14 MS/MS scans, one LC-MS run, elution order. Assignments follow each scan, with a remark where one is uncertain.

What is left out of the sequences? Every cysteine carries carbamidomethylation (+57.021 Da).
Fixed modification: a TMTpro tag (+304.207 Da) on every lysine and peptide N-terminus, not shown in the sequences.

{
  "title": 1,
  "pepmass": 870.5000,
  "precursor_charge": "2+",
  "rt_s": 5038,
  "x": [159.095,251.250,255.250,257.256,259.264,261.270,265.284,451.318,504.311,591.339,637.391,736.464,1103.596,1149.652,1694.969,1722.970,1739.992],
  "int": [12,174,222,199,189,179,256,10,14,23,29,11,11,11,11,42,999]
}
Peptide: QASPTNTVWK
Probability: 0.90
Formula: C66[13C]14H128N16[15N]4O22
Share of listed intensity explained: 46%
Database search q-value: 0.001
Source protein: NTF2-related export protein (Nxt1, G3I3T3)
What each peak is: 1739.992 [parent] | 637.391 [y2] | 591.339 [b3] | 504.311 [b2] | 1103.596 [b8] | 1149.652 [y7] | 736.464 [y3] | 451.318 [y1]

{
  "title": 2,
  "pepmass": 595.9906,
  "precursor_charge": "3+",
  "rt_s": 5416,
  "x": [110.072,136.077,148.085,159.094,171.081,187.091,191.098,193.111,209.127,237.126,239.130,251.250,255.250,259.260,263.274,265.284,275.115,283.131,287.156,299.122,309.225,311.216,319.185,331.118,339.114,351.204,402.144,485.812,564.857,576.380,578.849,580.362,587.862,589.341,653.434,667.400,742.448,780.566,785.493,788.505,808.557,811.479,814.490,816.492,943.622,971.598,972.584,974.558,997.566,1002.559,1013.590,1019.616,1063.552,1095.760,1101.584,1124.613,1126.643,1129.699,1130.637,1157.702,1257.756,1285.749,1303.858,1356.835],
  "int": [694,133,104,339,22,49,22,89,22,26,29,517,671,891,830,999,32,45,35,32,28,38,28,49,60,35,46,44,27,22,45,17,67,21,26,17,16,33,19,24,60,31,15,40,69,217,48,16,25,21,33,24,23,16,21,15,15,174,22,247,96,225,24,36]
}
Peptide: KAYWQVHMD
Probability: 0.25
Lower-ranked matches: something else (confidence 0.75)
What each peak is: 110.072 [imm H] | 159.094 [imm W] | 1157.702 [b4] | 1285.749 [b5] | 971.598 [b3] | 1129.699 [a4] | 136.077 [imm Y] | 1257.756 [a5] | 943.622 [a3] | 808.557 [b2] | 402.144 [y3] | 780.566 [a2]

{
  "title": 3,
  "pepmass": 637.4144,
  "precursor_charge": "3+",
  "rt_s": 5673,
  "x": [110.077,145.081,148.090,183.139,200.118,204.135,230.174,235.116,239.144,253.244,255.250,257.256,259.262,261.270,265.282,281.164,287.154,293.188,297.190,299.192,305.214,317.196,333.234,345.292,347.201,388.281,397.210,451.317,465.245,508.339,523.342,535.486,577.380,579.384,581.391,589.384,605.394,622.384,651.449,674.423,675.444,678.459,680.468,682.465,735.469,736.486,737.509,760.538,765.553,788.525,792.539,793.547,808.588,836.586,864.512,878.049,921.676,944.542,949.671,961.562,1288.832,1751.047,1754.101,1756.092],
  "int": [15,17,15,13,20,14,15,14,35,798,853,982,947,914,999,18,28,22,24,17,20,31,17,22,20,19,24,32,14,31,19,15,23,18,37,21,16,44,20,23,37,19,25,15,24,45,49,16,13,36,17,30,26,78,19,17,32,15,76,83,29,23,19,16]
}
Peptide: KVIPELNGK
Probability: 0.90
Formula: C69[13C]21H155N15[15N]6O22
Share of listed intensity explained: 8%
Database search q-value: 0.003
What each peak is: 961.562 [y6] | 836.586 [b2] | 949.671 [b3] | 737.509 [b1] | 622.384 [y3] | 451.317 [y1] | 921.676 [a3] | 508.339 [y2] | 1288.832 [b6] | 808.588 [a2] | 735.469 [y4] | 305.214 [whole tag] | 864.512 [y5] | 579.384 [b5-H2O 2+] | 944.542 [y6-NH3]

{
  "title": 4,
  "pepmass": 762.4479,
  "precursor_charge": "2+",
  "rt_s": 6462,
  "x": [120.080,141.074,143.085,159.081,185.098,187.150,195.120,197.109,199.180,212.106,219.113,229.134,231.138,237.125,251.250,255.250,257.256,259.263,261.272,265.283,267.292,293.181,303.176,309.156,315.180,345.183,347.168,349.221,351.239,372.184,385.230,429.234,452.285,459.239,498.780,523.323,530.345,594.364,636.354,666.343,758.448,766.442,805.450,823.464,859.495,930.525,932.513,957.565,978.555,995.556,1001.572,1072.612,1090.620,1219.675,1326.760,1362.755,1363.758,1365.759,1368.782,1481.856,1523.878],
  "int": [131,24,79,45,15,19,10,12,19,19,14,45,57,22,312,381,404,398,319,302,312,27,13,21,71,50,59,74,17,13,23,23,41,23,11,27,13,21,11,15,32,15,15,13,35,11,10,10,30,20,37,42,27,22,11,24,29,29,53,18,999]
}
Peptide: FAAATGATLIAGR
Probability: 0.40
Lower-ranked matches: something else (confidence 0.60)
What each peak is: 1523.878 [parent] | 120.080 [imm F] | 1072.612 [y12] | 452.285 [b1] | 1001.572 [y11] | 859.495 [y9] | 758.448 [y8] | 523.323 [b2] | 1090.620 [b9-H2O] | 594.364 [b3] | 995.556 [b8] | 766.442 [b5] | 805.450 [b6-H2O] | 303.176 [y3] | 823.464 [b6] | 930.525 [y10]

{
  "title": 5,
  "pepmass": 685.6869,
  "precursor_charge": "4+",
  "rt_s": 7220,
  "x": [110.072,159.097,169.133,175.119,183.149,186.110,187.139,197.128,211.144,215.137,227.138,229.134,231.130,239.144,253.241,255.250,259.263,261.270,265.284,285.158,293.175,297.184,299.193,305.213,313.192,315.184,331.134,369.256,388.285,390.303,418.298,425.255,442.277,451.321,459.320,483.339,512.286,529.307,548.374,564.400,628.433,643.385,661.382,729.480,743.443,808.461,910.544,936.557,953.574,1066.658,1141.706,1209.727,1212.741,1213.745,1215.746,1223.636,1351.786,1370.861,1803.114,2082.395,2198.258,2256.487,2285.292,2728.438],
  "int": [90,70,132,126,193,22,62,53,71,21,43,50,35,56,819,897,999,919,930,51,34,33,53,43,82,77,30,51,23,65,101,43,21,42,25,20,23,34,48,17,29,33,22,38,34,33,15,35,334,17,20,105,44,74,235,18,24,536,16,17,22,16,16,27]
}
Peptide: IFGGEIKTHILLFLPK with an M+1 precursor
Probability: 0.25
Lower-ranked matches: something else (confidence 0.75)
What each peak is: 418.298 [b1] | 110.072 [imm H] | 390.303 [a1] | 548.374 [y2] | 305.213 [whole tag] | 451.321 [y1] | 808.461 [b5]

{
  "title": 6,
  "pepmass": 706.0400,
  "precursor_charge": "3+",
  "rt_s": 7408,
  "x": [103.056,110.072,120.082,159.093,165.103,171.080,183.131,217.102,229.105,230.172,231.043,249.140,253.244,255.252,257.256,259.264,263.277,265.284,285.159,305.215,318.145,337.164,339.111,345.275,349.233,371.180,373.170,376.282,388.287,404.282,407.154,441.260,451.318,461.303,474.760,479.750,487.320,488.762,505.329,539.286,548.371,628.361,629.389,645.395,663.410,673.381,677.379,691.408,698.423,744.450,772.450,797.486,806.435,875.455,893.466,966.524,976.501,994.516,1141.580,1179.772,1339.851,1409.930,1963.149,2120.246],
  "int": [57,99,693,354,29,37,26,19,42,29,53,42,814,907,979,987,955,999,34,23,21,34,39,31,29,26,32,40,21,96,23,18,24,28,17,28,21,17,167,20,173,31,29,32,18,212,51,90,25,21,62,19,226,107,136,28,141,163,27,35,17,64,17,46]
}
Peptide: VTWDSTFCAVN(-nh3)PK
Probability: 0.75
Lower-ranked matches: something else (confidence 0.25)
What each peak is: 120.082 [imm F] | 159.093 [imm W] | 806.435 [b4] | 548.371 [y2] | 505.329 [b2] | 994.516 [b6] | 976.501 [b6-H2O] | 893.466 [b5] | 875.455 [b5-H2O] | 404.282 [b1] | 691.408 [b3] | 628.361 [y3-NH3] | 966.524 [a6] | 479.750 [y6-NH3 2+] | 1141.580 [b7] | 451.318 [y1] | 305.215 [whole tag] | 487.320 [b2-H2O] | 744.450 [y4] | 663.410 [a3]

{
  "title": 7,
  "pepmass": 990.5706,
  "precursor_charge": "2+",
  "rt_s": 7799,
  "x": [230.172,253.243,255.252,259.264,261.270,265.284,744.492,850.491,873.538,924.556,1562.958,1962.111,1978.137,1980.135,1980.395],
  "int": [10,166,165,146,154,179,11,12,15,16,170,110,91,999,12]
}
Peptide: ILNVEWAKPSTN
Probability: 0.90
Formula: C78[13C]14H148N18[15N]4O25
Share of listed intensity explained: 54%
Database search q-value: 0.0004
What each peak is: 1980.135 [parent] | 1562.958 [b8] | 924.556 [b11 2+] | 873.538 [b5] | 850.491 [y5] | 744.492 [b4]

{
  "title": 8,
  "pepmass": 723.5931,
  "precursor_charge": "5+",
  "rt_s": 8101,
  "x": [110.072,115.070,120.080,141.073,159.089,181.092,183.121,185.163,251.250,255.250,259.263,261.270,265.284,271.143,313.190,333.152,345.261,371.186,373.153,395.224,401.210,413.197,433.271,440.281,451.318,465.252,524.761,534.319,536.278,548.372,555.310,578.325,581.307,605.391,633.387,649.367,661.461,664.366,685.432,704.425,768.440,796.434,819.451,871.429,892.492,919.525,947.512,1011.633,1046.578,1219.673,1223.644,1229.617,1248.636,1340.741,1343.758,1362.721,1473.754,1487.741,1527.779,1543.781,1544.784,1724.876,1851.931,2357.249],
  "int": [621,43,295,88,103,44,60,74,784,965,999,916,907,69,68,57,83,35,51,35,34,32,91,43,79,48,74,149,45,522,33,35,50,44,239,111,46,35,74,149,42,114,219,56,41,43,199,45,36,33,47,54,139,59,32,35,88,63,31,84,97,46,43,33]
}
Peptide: AASSQSPNNPVGSKPTPTPSRHVASNM(ox)LR with an M+1 precursor
Probability: 0.40
Lower-ranked matches: AASSQSPN(deam)NPVGSKPTPTPSRHVASNM(ox)LR (confidence 0.05); something else (confidence 0.55)
Deamidation and a 13C precursor both add about 1 Da.
What each peak is (top candidate): 110.072 [imm H] | 534.319 [b3] | 1340.741 [y22 2+] | 1219.673 [y11-CH4SO]

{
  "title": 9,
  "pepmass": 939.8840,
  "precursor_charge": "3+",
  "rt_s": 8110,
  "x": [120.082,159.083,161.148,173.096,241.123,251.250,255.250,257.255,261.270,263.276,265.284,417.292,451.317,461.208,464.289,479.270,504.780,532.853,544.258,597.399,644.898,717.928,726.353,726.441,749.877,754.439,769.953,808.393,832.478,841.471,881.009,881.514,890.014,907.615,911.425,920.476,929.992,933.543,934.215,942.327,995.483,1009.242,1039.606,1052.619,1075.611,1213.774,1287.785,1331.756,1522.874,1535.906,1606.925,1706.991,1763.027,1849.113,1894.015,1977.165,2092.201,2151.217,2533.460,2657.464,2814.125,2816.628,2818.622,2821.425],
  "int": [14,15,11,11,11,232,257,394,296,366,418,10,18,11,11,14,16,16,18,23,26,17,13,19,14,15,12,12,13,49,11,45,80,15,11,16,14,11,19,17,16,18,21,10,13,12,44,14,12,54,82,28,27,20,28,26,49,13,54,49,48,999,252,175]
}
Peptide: IGKPAPDFTATAVVDGAFK
Probability: 0.90
Formula: C112[13C]21H212N24[15N]6O35
Share of listed intensity explained: 13%
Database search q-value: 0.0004
What each peak is: 1606.925 [b10] | 890.014 [b12 2+] | 1535.906 [b9] | 841.471 [y5] | 2092.201 [b15] | 881.514 [b12-NH3 2+] | 1287.785 [b7] | 1894.015 [y16-NH3] | 1977.165 [b14] | 1039.606 [y7] | 726.441 [y4] | 934.215 [parent-NH3 3+] | 451.317 [y1] | 717.928 [b8 2+] | 907.615 [b3] | 120.082 [imm F] | 881.009 [b12-H2O 2+]

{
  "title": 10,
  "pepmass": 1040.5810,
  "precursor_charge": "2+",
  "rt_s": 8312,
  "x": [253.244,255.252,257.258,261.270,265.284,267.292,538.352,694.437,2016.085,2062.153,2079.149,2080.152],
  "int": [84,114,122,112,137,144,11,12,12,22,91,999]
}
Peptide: TDQNFYSLLGVSK
Probability: 0.60
Lower-ranked matches: something else (confidence 0.40)
What each peak is: 2080.152 [parent] | 694.437 [y4] | 538.352 [y2]

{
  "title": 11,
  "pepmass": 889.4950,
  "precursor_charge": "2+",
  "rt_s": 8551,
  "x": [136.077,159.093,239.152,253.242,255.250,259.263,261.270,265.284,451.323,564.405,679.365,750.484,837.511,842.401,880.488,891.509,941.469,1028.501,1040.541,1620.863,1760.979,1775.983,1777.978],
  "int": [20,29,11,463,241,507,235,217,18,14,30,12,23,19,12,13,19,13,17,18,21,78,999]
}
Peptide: VCN(deam)YVSWIK
Probability: 0.80
Lower-ranked matches: something else (confidence 0.20)
What each peak is: 1777.978 [parent] | 159.093 [imm W] | 837.511 [y4] | 136.077 [imm Y] | 842.401 [b4] | 941.469 [b5] | 451.323 [y1] | 564.405 [y2] | 1028.501 [b6] | 880.488 [parent-H2O 2+] | 750.484 [y3]

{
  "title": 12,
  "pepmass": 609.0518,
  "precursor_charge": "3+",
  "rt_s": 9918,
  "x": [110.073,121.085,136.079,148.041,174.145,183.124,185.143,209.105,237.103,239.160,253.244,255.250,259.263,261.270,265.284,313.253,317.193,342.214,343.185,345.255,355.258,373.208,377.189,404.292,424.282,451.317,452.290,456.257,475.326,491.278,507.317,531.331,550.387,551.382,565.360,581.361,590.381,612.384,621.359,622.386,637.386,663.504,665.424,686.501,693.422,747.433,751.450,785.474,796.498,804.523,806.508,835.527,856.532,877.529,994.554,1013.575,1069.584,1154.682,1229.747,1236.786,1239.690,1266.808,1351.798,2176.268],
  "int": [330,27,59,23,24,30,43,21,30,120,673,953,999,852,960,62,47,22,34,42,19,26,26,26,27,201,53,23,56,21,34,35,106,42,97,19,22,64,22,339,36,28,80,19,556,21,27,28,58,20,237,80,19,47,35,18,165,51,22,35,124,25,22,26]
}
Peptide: FIGAIAIGDLVK
Probability: 0.99
Formula: C74[13C]14H147N15[15N]4O21
Share of listed intensity explained: 21%
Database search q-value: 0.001
Source protein: T-complex protein 1 subunit beta (Cct2, G3HZ42)
What each peak is: 693.422 [b4] | 622.386 [b3] | 806.508 [b5] | 451.317 [y1] | 550.387 [y2] | 565.360 [b2] | 835.527 [y5] | 665.424 [a4] | 452.290 [b1] | 424.282 [a1]

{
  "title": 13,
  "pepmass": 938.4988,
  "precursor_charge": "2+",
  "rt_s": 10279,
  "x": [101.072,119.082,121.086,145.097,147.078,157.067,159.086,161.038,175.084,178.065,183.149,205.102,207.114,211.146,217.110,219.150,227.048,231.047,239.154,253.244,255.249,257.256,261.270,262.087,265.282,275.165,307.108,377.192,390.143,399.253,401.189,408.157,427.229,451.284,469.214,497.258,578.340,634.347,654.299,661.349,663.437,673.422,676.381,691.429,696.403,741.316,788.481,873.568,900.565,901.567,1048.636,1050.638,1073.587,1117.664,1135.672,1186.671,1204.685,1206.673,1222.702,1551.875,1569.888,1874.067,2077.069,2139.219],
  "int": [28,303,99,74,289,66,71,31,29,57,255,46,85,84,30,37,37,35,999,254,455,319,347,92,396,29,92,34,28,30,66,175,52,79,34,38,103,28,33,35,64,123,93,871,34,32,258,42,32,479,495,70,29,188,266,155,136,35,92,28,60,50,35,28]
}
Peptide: SVSLPIFSSFVTCQ
Probability: 0.99
Formula: C79[13C]7H135N17[15N]2O25S
Share of listed intensity explained: 48%
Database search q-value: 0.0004
Source protein: Ribosomal L1 domain-containing protein 1 (Rsl1d1, G3GWL7)
What each peak is: 691.429 [b4] | 1048.636 [b7] | 901.567 [b6] | 147.078 [y1] | 1135.672 [b8] | 788.481 [b5] | 183.149 [internal-LP-CO] | 1117.664 [b8-H2O] | 408.157 [y3] | 1204.685 [b9-H2O] | 673.422 [b4-H2O] | 578.340 [b3] | 307.108 [y2] | 1222.702 [b9] | 262.087 [internal-TC] | 211.146 [internal-LP] | 663.437 [a4] | 1569.888 [b12] | 873.568 [a6] | 654.299 [y5] | 741.316 [y6] | 390.143 [y3-H2O] | 1551.875 [b12-H2O] | 101.072 [imm Q]

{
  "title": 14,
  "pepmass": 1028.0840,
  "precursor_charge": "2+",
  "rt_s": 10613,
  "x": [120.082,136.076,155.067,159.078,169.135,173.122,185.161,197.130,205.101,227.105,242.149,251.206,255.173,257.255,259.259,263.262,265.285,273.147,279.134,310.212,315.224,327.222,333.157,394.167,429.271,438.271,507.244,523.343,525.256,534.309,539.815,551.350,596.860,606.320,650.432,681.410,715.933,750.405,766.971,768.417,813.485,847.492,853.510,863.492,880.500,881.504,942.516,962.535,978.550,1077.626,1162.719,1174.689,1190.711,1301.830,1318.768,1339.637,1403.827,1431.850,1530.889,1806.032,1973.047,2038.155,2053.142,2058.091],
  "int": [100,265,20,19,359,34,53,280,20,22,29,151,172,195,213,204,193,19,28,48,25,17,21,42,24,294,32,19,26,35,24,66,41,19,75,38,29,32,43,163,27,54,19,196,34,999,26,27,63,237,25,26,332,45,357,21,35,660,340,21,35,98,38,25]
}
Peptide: TGAFSIPVIQIVYETL
Probability: 0.99
Formula: C91[13C]7H156N18[15N]2O27
Share of listed intensity explained: 62%
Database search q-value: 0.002
Source protein: ATP-dependent RNA helicase (Ddx1, A0A8C2M6G7)
What each peak is: 881.504 [b6] | 1431.850 [b11] | 169.135 [internal-PV-CO] | 1318.768 [b10] | 1190.711 [b9] | 438.271 [internal-PVIQ] | 197.130 [internal-PV] | 136.076 [imm Y] | 1077.626 [b8] | 863.492 [b6-H2O] | 768.417 [b5] | 120.082 [imm F] | 978.550 [b7] | 310.212 [internal-IPV] | 750.405 [b5-H2O] | 507.244 [y4-H2O] | 242.149 [internal-IQ] | 525.256 [y4] | 1162.719 [a9] | 853.510 [a6]

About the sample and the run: The sample derives from Cricetulus griseus. The study examines how S-sulfocysteine, a cysteine derivative used in feeds, is taken up and metabolized by antibody-producing CHO-K1 GS cells during a fed-batch process. Cells fed cysteine or S-sulfocysteine were sampled over culture days for metabolomics and TMT-based proteomics. These runs are high-pH fractions of one TMT-multiplexed day-10 proteome sample. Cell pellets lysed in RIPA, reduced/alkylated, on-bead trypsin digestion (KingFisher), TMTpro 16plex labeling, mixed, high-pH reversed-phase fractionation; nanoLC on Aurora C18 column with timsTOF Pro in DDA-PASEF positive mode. Proteins were proteolysed with trypsin. Analysis was carried out on timsTOF Pro.